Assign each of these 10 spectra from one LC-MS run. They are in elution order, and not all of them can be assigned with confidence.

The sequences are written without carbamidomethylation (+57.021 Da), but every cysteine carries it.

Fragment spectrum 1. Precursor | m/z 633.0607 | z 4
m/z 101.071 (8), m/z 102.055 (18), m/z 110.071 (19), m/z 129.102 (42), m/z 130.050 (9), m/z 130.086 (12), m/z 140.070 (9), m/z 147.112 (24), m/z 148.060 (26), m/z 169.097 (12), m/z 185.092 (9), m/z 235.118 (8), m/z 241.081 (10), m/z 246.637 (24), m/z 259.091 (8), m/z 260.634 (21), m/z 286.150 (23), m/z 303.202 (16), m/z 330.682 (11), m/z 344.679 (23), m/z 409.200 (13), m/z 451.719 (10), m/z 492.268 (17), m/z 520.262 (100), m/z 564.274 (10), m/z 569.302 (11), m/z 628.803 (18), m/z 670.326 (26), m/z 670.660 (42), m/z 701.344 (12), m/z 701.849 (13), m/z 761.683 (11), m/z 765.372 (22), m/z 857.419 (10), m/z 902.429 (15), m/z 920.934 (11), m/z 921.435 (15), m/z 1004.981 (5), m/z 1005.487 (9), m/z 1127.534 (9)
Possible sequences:
1. REPHPAEAEKQQPQHSSSSNGVK selected as M+1 (0.90)
Matched intensity: 82%
Backbone bonds with an ion: 10 of 22
Measured neutral mass: 2528.214 Da (M+1 peak)
Order not fixed by the main ion series: R1-E2, P3-H4, P5-A6, A8-Q12, P13-Q14, S16-N20
Fragment ions: 101.07 = imm. Q, 102.06 = imm. E, 110.07 = imm. H, 129.10 = y1-H2O, 130.09 = y1-NH3, 147.11 = y1, 169.10 = internal PA, 235.12 = internal PH, 260.63 = b4++, 286.15 = b2, 303.20 = y3, 344.68 = b6++, 409.20 = b7++, 451.72 = y9++, 492.27 = a4, 520.26 = b4, 564.27 = y11++, 628.80 = b11-NH3++, 670.33 = y19+++, 670.66 = y19+++ iso1, 701.34 = b12++, 701.85 = b12++ iso1, 761.68 = b21+++, 765.37 = y8, 902.43 = y9, 920.93 = y17++, 921.44 = y17++ iso1, 1004.98 = y19++, 1005.49 = y19++ iso1, 1127.53 = y11

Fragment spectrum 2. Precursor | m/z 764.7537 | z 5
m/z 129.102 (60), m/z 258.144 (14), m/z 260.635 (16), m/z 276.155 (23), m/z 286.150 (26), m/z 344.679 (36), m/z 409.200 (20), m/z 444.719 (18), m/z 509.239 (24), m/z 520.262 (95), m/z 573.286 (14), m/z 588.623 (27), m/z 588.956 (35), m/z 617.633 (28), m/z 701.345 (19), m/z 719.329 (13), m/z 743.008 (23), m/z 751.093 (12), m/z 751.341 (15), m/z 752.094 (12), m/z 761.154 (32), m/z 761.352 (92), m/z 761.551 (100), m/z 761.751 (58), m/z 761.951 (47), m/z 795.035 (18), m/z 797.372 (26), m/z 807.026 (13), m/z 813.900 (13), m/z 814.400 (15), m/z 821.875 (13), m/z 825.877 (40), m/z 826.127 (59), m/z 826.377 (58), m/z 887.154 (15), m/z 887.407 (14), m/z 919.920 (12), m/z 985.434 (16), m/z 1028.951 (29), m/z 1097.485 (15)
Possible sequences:
1. REPHPAEAEKQQPQHSSSSN(+0.98)GVKMENDESAKEEK (0.90)
Matched intensity: 79%
Backbone bonds with an ion: 14 of 33
Measured neutral mass: 3818.732 Da
Order not fixed by the main ion series: R1-E2, P3-H4, P5-A6, P13-Q14, S17-N20, G21-V22, K23-E32, E33-K34
Fragment ions: 129.10 = y1-H2O, 258.14 = y2-H2O, 260.64 = b4++, 276.16 = y2, 286.15 = b2, 344.68 = b6++, 409.20 = b7++, 444.72 = b8++, 509.24 = b9++, 520.26 = b4, 573.29 = b10++, 588.62 = b15+++, 588.96 = b15+++ iso1, 617.63 = b16+++, 701.35 = b12++, 719.33 = y12++, 743.01 = b20+++, 761.15 = precursor-H2O^5, 761.35 = precursor-NH3^5, 761.55 = precursor-NH3^5 iso1, 761.75 = precursor-NH3^5 iso2, 761.95 = precursor-NH3^5 iso3, 795.04 = b22+++, 797.37 = y14++, 807.03 = y22+++, 813.90 = b14++, 814.40 = b14++ iso1, 985.43 = y18++, 1028.95 = y19++, 1097.49 = y20++

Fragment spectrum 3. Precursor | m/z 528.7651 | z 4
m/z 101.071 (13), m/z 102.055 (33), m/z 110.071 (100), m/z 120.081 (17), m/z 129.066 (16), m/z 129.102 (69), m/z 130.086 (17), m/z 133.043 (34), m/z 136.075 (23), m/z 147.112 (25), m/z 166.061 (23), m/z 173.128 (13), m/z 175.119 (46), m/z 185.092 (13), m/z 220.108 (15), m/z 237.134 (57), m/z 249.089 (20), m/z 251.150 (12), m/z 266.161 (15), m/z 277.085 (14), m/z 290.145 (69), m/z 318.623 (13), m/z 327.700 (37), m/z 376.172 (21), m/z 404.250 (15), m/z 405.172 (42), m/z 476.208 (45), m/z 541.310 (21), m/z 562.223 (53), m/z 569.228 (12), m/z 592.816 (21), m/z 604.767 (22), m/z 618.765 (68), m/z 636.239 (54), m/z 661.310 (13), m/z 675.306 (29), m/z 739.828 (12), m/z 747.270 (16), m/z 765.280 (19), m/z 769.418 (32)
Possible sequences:
1. M(+15.99)ESSINHISQTVDIHKEK (0.90)
Matched intensity: 35%
Backbone bonds with an ion: 7 of 17
Measured neutral mass: 2111.031 Da
Order not fixed by the main ion series: M1-E2, S3-I8, S9-V12, K16-E17
Fragment ions: 101.07 = imm. Q, 102.06 = imm. E, 110.07 = imm. H, 129.10 = y1-H2O, 130.09 = y1-NH3, 147.11 = y1, 249.09 = a2, 277.09 = b2, 327.70 = y5++, 404.25 = y3, 541.31 = y4, 592.82 = y10++, 769.42 = y6

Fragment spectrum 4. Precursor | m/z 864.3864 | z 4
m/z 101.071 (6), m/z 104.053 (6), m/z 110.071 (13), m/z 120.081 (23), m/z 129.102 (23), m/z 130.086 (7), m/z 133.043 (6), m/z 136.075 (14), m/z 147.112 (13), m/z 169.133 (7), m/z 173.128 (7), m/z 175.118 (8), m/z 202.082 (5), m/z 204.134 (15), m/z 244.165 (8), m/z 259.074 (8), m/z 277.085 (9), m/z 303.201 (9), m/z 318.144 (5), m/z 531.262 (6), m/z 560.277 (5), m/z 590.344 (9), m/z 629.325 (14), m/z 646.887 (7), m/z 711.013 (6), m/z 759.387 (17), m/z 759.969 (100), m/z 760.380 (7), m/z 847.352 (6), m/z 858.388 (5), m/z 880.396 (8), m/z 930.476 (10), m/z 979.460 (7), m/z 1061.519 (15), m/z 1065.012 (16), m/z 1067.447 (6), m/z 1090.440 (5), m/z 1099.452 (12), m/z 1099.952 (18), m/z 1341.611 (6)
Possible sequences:
1. EM(+15.99)IDPDKFCSLCHATFNDPVMAQQHYVGK (0.90)
Matched intensity: 49%
Backbone bonds with an ion: 7 of 28
Measured neutral mass: 3453.516 Da
Order not fixed by the main ion series: E1-M2, I3-D18, P19-V20, A22-Y26
Fragment ions: 101.07 = imm. Q, 104.05 = imm. M, 110.07 = imm. H, 120.08 = imm. F, 129.10 = y1-H2O, 130.09 = y1-NH3, 133.04 = imm. C(cam), 136.08 = imm. Y, 147.11 = y1, 204.13 = y2, 259.07 = b2-H2O, 277.09 = b2, 303.20 = y3, 531.26 = y9++, 629.33 = y11++, 930.48 = y8, 1061.52 = y9, 1090.44 = b18-H2O++, 1099.45 = b18++, 1099.95 = b18++ iso1

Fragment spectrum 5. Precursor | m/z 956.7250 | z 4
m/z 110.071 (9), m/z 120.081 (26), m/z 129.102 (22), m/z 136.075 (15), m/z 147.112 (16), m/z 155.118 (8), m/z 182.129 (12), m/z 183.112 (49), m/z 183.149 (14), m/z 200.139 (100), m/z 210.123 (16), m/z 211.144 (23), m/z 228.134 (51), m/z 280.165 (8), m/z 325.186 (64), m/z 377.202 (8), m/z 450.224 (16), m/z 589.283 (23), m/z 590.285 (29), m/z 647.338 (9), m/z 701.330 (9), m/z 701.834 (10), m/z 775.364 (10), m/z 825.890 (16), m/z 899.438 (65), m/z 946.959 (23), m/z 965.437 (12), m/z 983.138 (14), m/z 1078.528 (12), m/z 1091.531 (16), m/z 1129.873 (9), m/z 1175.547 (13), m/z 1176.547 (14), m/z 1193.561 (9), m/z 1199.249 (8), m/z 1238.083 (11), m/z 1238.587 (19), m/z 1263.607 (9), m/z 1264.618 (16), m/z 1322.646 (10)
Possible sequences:
1. QVPLNPDLNQTKPGNFPSLAVSSNEFEPSNSHMVK selected as M+1 (0.60)
Measured neutral mass: 3822.871 Da (M+1 peak)
Fragment ions: 110.07 = imm. H, 120.08 = imm. F, 129.10 = y1-H2O, 147.11 = y1, 183.15 = internal PL-CO, 200.14 = a2, 210.12 = b2-H2O, 211.14 = internal PL, 228.13 = b2, 325.19 = b3, 450.22 = y8++, 899.44 = y8, 1175.55 = y10, 1176.55 = y10 iso1, 1199.25 = y33+++, 1238.08 = y23++, 1238.59 = y23++ iso1

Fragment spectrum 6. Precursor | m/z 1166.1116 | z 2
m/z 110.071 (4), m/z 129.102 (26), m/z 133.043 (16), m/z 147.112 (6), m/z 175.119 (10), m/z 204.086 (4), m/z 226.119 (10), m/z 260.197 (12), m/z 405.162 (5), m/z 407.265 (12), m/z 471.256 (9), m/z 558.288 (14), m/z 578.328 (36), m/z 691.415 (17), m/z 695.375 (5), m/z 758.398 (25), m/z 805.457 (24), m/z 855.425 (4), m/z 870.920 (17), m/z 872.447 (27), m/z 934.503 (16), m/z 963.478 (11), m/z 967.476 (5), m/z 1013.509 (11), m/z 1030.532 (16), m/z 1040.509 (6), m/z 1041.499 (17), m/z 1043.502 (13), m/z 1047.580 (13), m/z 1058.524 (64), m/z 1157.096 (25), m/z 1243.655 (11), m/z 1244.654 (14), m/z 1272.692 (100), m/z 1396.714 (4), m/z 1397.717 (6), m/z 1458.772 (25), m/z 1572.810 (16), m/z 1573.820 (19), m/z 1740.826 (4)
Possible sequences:
1. KVNESSLNWPQLENIGNFIK selected as M+1 (0.90)
Matched intensity: 84%
Backbone bonds with an ion: 13 of 19
Measured neutral mass: 2330.209 Da (M+1 peak)
Order not fixed by the main ion series: K1-E4, S6-L7, P10-Q11, G16-N17
Fragment ions: 129.10 = y1-H2O, 147.11 = y1, 226.12 = internal PQ, 260.20 = y2, 407.27 = y3, 471.26 = b4, 558.29 = b5, 578.33 = y5, 691.42 = y6, 695.38 = internal PQLENI, 758.40 = b7, 805.46 = y7, 855.43 = b8-NH3, 872.45 = b8, 934.50 = y8, 1030.53 = a9, 1040.51 = b9-H2O, 1041.50 = b9-NH3, 1043.50 = y18-NH3++, 1047.58 = y9, 1058.52 = b9, 1157.10 = precursor-NH3++, 1272.69 = y11, 1396.71 = b12, 1397.72 = b12 iso1, 1458.77 = y12, 1572.81 = y13, 1573.82 = y13 iso1

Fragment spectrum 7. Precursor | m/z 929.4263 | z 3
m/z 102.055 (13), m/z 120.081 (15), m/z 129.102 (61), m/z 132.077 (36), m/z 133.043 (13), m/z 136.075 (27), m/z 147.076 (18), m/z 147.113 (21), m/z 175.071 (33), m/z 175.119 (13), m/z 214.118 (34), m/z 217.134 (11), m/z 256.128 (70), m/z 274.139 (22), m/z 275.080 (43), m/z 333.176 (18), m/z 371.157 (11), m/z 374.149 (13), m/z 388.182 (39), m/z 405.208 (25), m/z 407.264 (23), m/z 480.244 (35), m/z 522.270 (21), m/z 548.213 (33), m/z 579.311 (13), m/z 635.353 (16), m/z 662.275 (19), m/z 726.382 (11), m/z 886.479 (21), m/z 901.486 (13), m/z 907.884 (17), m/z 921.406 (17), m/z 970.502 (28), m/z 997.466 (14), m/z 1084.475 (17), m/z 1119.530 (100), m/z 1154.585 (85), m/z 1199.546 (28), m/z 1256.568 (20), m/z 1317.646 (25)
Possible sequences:
1. SSVNCPFSSQDMKYPSPFFVFGEK selected as M+1 (0.90)
Matched intensity: 79%
Backbone bonds with an ion: 13 of 23
Measured neutral mass: 2785.257 Da (M+1 peak)
Order not fixed by the main ion series: P6-F7, S8-K13, P15-S16, P17-F18, G22-E23
Fragment ions: 102.06 = imm. E, 120.08 = imm. F, 129.10 = y1-H2O, 133.04 = imm. C(cam), 136.08 = imm. Y, 147.08 = a2, 147.11 = y1, 175.07 = b2, 214.12 = internal VN, 256.13 = b3-H2O, 274.14 = b3, 275.08 = internal NC, 333.18 = y3, 371.16 = b4-NH3, 374.15 = internal VNC, 388.18 = b4, 480.24 = y4, 548.21 = b5, 579.31 = y5, 662.28 = internal PFSSQD, 726.38 = y6, 970.50 = y8, 997.47 = y17++, 1119.53 = y19++, 1154.59 = y10, 1199.55 = y20++, 1256.57 = y21++, 1317.65 = y11

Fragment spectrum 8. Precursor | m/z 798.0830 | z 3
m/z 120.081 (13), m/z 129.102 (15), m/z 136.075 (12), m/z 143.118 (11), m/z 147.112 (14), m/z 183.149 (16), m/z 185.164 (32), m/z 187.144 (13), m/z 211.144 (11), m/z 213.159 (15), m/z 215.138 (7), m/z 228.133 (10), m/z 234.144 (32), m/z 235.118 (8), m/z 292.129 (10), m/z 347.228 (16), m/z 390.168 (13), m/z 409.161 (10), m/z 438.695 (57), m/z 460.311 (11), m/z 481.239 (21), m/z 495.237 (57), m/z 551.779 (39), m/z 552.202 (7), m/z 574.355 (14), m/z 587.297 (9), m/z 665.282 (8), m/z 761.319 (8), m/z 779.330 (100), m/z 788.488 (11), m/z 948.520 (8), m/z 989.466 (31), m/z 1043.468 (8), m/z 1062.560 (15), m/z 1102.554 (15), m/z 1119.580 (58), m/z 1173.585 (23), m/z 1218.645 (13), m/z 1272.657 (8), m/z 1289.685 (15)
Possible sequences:
1. HPDSDLNPILAVGNCTLNLLSK selected as M+1 (0.90)
Matched intensity: 84%
Backbone bonds with an ion: 17 of 21
Measured neutral mass: 2391.227 Da (M+1 peak)
Order not fixed by the main ion series: H1-P2, D3-D5, T16-L17
Fragment ions: 129.10 = y1-H2O, 147.11 = y1, 183.15 = internal PI-CO, 187.14 = internal TL-CO, 211.14 = internal PI, 215.14 = internal TL, 228.13 = internal LN, 234.14 = y2, 235.12 = b2, 347.23 = y3, 390.17 = b7++, 438.70 = b8++, 460.31 = y4, 495.24 = b9++, 551.78 = b10++, 552.20 = b5, 574.36 = y5, 587.30 = b11++, 665.28 = b6, 761.32 = b7-H2O, 779.33 = b7, 788.49 = y7, 948.52 = y8, 989.47 = b9, 1062.56 = y9, 1102.55 = b10, 1119.58 = y10, 1173.59 = b11, 1218.65 = y11, 1272.66 = b12, 1289.69 = y12

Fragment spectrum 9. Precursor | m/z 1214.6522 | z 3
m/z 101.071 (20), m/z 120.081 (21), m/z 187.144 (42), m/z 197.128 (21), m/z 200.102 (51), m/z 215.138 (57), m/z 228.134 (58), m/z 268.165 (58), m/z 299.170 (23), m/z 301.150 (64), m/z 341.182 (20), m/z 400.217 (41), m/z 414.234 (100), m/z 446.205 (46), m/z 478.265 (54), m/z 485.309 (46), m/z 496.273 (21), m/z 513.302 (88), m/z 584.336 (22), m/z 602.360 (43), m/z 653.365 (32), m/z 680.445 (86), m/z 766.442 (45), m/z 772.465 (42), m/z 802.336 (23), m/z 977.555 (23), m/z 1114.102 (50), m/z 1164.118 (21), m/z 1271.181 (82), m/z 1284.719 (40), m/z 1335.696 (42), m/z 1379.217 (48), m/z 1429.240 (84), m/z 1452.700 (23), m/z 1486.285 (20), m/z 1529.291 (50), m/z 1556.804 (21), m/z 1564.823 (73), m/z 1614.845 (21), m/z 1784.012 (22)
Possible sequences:
1. LTAQVASLTSELTTLNATIQQQDQELAGLKQQAK selected as M+1 (0.30)
2. LTAQVASLTSELTTLN(+0.98)ATIQQQDQELAGLKQQAK (0.10)
3. LTAQVASLTSELTTLNATIQQ(+0.98)QDQELAGLKQQAK (0.05)
4. LTAQVASLTSELTTLNATIQQQ(+0.98)DQELAGLKQQAK (0.05)
Measured neutral mass: 3640.935 Da (M+1 peak)
Fragment ions (top candidate): 101.07 = imm. Q, 187.14 = a2, 197.13 = b2-H2O, 200.10 = internal AQ, 215.14 = b2, 228.13 = internal QV, 268.17 = b3-H2O, 299.17 = internal AQV, 301.15 = internal TAQ, 400.22 = internal TAQV, 414.23 = b4, 485.31 = a5, 496.27 = b5-NH3, 513.30 = b5, 584.34 = b6, 602.36 = y5, 653.37 = b7-H2O, 766.44 = b8-H2O, 772.47 = y7, 1429.24 = y26++, 1529.29 = y28++, 1564.82 = y29++

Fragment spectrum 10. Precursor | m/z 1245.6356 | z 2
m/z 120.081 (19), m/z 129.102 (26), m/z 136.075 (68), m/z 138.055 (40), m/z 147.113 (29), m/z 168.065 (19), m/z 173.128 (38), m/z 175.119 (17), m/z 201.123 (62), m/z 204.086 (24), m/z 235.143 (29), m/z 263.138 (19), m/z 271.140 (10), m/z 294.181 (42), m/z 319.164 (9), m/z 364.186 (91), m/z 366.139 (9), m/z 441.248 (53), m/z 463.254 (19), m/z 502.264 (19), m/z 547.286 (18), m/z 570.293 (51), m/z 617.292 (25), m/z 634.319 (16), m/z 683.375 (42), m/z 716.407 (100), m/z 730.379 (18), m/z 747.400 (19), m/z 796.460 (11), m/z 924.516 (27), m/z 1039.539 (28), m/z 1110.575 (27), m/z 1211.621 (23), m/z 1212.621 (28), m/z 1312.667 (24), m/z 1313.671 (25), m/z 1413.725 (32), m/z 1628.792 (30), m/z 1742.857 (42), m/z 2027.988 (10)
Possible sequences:
1. TVYVGNLNSQTTTADQLLEFFK selected as M+1 (0.90)
Matched intensity: 78%
Backbone bonds with an ion: 17 of 21
Measured neutral mass: 2489.257 Da (M+1 peak)
Order not fixed by the main ion series: T1-V2, G5-N6, N8-Q10
Fragment ions: 120.08 = imm. F, 129.10 = y1-H2O, 136.08 = imm. Y, 147.11 = y1, 173.13 = a2, 201.12 = b2, 235.14 = internal VY-CO, 263.14 = internal VY, 271.14 = internal VGN, 294.18 = y2, 364.19 = b3, 441.25 = y3, 463.25 = b4, 502.26 = b5-H2O, 570.29 = y4, 617.29 = b6-NH3, 634.32 = b6, 683.38 = y5, 730.38 = b7-NH3, 747.40 = b7, 796.46 = y6, 924.52 = y7, 1039.54 = y8, 1110.58 = y9, 1211.62 = y10, 1212.62 = y10 iso1, 1312.67 = y11, 1313.67 = y11 iso1, 1413.73 = y12, 1742.86 = y15

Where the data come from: Sample species: Homo sapiens. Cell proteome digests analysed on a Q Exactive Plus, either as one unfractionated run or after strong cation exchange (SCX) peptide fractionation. Sample conditions: method: strong cation exchange fractionation; extract: strong cation exchange peptide fraction; fraction: SCX fraction X. The protease used was trypsin. Fragmentation | HCD.